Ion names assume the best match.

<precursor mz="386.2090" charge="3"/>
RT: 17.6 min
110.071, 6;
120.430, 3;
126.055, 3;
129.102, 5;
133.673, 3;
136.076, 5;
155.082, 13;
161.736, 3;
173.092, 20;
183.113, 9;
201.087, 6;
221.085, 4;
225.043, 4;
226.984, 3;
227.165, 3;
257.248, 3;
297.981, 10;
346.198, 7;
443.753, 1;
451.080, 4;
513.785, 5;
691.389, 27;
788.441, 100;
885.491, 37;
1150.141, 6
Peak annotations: [(691.39, "y5+"), (346.20, "y5++"), (788.44, "y6+ +P"), (885.49, "y7+ +P"), (201.09, "b2+ +AE"), (173.09, "a2+"), (136.08, "Y immonium")]
Peptide: AEAPPPQKRY
Probability correct: 90%
Mods: none
Chemical formula: C52H81N15O15
Mass error: +1.3 ppm
Explained intensity: 70%
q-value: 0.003
From protein: tRNA (guanine-N(7)-)-methyltransferase (METTL1, Q9UBP6)
Position in protein: 11-20
Organism: Homo sapiens
Neutral mass: 1155.605 Da

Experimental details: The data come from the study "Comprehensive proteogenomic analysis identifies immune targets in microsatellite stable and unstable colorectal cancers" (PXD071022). The sample derives from Homo sapiens. Recorded for this sample: material: primary tumor tissue (large intestine); clinical group: colorectal adenocarcinoma; extract: HLA class I peptides (W6/32 immunoprecipitation). The peptides were measured without protease digestion. MS/MS acquired on Orbitrap Ascend.